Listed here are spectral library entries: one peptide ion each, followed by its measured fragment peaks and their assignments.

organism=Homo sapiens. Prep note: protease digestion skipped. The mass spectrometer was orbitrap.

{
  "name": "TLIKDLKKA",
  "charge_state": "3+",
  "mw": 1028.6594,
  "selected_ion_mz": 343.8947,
  "Mz": [72.080, 74.061, 84.045, 84.081, 86.097, 90.056, 101.072, 101.108, 110.072, 120.081, 129.103, 130.066, 136.076, 138.055, 142.123, 147.077, 147.113, 157.134, 169.134, 173.129, 175.071, 182.118, 187.145, 197.129, 199.181, 201.124, 214.035, 215.140, 218.151, 226.119, 226.154, 242.187, 244.129, 257.197, 266.167, 272.123, 285.229, 298.695, 307.205, 309.156, 326.160, 346.246, 357.215, 362.027, 363.747, 372.754, 385.211, 388.292, 422.754, 459.328, 464.814, 470.299, 472.276, 479.294, 485.309, 553.335, 557.327, 571.347, 574.355, 613.403, 631.410, 687.426, 702.451, 815.536],
  "I": [72, 200, 84, 268, 790, 32, 85, 24, 40, 55, 999, 27, 61, 40, 33, 27, 29, 27, 55, 50, 31, 302, 784, 33, 123, 41, 51, 122, 164, 30, 23, 111, 41, 45, 25, 30, 88, 28, 32, 23, 31, 169, 103, 62, 38, 35, 27, 30, 40, 510, 64, 35, 30, 29, 110, 34, 29, 82, 192, 60, 32, 169, 437, 342],
  "ion": ["", "a1", "", "imm(K-NH3)", "imm(L/I)", "y1", "", "imm(K)", "", "", "", "", "", "", "", "", "", "", "", "", "", "", "a2", "b2-H2O", "", "y2-NH3", "", "b2", "y2", "", "", "internal-IK", "internal-KD", "internal-KK", "", "", "", "", "", "", "", "y3", "internal-IKD", "", "", "", "", "", "", "y4", "y8 2+", "internal-LIKD", "", "", "internal-KDLK", "b5-H2O", "y5-NH3", "b5", "y5", "", "", "", "y6", "y7"]
}
Probability correct: 98%

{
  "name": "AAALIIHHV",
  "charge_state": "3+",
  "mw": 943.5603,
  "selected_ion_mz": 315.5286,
  "Mz": [86.097, 110.072, 115.087, 143.082, 157.134, 185.130, 199.181, 211.998, 212.165, 255.146, 274.059, 275.126, 364.236, 388.210, 392.205, 505.289, 618.373],
  "I": [112, 26, 65, 29, 41, 15, 24, 11, 999, 72, 11, 16, 18, 13, 31, 30, 25],
  "ion": ["imm(L/I)", "imm(H)", "a2", "b2", "", "", "", "", "", "y2", "", "", "internal-IIH", "internal-IHH", "y3", "y4", "y5"]
}
Probability correct: 99%

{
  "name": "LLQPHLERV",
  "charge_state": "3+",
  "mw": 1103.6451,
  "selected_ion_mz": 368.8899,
  "Mz": [84.045, 84.081, 86.097, 101.072, 102.055, 110.072, 118.087, 120.082, 129.103, 131.118, 132.102, 136.076, 166.062, 166.087, 175.120, 176.071, 180.114, 181.098, 183.113, 191.082, 197.129, 199.181, 207.125, 208.110, 209.093, 214.243, 225.124, 227.176, 235.120, 242.151, 244.093, 251.151, 274.188, 304.163, 327.080, 332.181, 346.151, 366.712, 372.696, 373.253, 381.207, 397.263, 401.719, 403.233, 416.264, 417.246, 422.230, 425.745, 431.235, 482.285, 516.315, 554.305, 636.347, 651.360, 653.374, 733.398, 734.412, 750.428, 762.402, 773.491, 846.458, 860.460, 945.531, 956.533],
  "I": [50, 98, 999, 29, 20, 92, 15, 103, 106, 125, 25, 53, 22, 46, 13, 12, 19, 19, 14, 24, 12, 156, 21, 94, 25, 11, 56, 17, 87, 74, 21, 13, 35, 20, 16, 24, 42, 15, 14, 23, 88, 14, 13, 66, 13, 38, 13, 17, 94, 13, 206, 133, 13, 146, 552, 23, 12, 835, 184, 56, 54, 281, 45, 35],
  "ion": ["imm(E-H2O)", "", "imm(L/I)", "imm(Q)", "imm(E)", "imm(H)", "y1", "", "", "", "", "", "", "", "", "", "", "", "", "", "", "a2", "internal-PH-CO", "", "", "", "", "b2", "internal-PH", "internal-LQ", "", "internal-HL", "y2", "", "", "", "", "y6-H2O 2+", "", "", "", "", "", "y3", "", "", "", "", "y7-NH3 2+", "", "y4", "", "y5-NH3", "", "y5", "y6-NH3", "", "y6", "", "", "", "", "", ""]
}
Probability correct: 99%

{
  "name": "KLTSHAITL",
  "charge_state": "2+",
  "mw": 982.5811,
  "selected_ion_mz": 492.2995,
  "Mz": [72.081, 74.061, 84.082, 86.097, 101.108, 110.072, 120.082, 129.103, 132.103, 136.076, 139.124, 157.135, 185.130, 187.145, 197.166, 209.105, 212.803, 215.140, 224.178, 225.100, 233.151, 242.189, 261.656, 270.169, 275.653, 284.167, 296.138, 305.688, 311.174, 319.686, 322.191, 326.146, 353.719, 362.230, 367.717, 376.227, 397.183, 409.228, 412.754, 417.746, 426.753, 439.235, 475.320, 482.275, 483.299, 510.269, 549.321, 550.304, 554.331, 567.326, 593.316, 610.367, 611.323, 620.351, 621.339, 623.356, 638.363, 641.380, 706.411, 723.456, 733.447, 742.418, 751.447, 807.472],
  "I": [155, 267, 761, 956, 66, 228, 93, 866, 276, 133, 129, 53, 58, 220, 89, 69, 117, 275, 44, 43, 999, 45, 76, 131, 183, 572, 73, 147, 217, 610, 54, 77, 122, 443, 51, 180, 305, 158, 79, 231, 146, 43, 55, 100, 56, 429, 43, 43, 48, 308, 79, 88, 49, 122, 95, 107, 669, 44, 60, 109, 58, 58, 241, 43],
  "ion": ["", "imm(T)", "imm(K-NH3)", "imm(L/I)", "a1", "imm(H)", "", "", "y1", "", "", "internal-AI-CO", "internal-AI", "", "", "internal-HA", "", "y2-H2O", "b2-H2O", "internal-SH", "y2", "b2", "", "", "b5-NH3 2+", "b5 2+", "internal-SHA", "", "b6-NH3 2+", "b6 2+", "internal-HAI", "internal-TSH", "", "", "b7-NH3 2+", "b7 2+", "internal-TSHA", "", "", "b8-H2O 2+", "b8 2+", "internal-LTSH", "", "", "precursor-H2O 2+", "", "b5-H2O", "b5-NH3", "y5", "b5", "", "a6", "", "b6-H2O", "b6-NH3", "y6-H2O", "b6", "", "", "a7", "b7-H2O", "y7", "b7", ""]
}
Probability correct: 99%